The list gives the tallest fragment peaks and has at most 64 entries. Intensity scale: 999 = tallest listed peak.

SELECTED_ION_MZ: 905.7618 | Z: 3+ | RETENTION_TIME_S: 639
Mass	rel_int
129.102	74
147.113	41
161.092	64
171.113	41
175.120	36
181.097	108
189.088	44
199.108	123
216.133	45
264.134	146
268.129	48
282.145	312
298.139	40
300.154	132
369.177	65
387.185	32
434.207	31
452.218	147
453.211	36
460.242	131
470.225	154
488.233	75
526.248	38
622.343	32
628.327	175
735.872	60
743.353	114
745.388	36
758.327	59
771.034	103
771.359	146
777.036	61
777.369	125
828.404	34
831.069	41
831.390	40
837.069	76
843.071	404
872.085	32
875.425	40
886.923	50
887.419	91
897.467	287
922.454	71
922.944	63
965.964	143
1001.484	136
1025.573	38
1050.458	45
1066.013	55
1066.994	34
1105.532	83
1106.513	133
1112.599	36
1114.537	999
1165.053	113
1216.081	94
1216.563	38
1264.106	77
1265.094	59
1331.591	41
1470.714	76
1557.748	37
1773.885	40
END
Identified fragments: y1 +K 147.11, y4 +PSE 460.24, y6 +PA 628.33, y9 +PAT 897.47, y10 +K 1025.57, y11 +S 1112.60, y14 +PC[Carbamidomethyl]T 1470.71, y14(2+) 735.87, y15 +S 1557.75, y17(2+) +TN 886.92, y18(2+) +A 922.45, y19(2+) +S 965.96, y20(2+) +A 1001.48, y21(2+) +E 1066.01, y22(2+) +P 1114.54, y23(2+) +T 1165.05, y25(2+) +PT 1264.11, y25(3+) 843.07, y26(3+) +S 872.09, b2 +TS 189.09, b4 +PT 387.19, b5 +T 488.23, y1-H2O 129.10, y22-H2O(2+) 1105.53, b3-H2O 268.13, b4-H2O 369.18, b5-H2O 470.23, a2 161.09, internal-PT-CO 171.11, internal-PT-H2O 181.10, internal-PT 199.11, internal-SK 216.13, internal-PTT-H2O 282.15, internal-PEA 298.14, internal-PTT 300.15, internal-PTTPE 526.25, y17(2+) 13C 887.42
Likeliest peptide: TSPTTPEASATNSPC[Carbamidomethyl]TSKPATPAPSEK
Estimated confidence: very high
Modifications: carbamidomethylation on C15 | Formula: C112H183N31O45S | Intensity explained: 71% | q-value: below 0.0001 | Protein's organism: Homo sapiens | Measured neutral mass: 2714.264 Da

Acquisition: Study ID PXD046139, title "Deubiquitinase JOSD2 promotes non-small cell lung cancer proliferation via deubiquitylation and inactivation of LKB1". Organism(s): Homo sapiens. The proteins had been digested by trypsin. Mass spectrometer: Q Exactive Plus. Fragmentation method: HCD.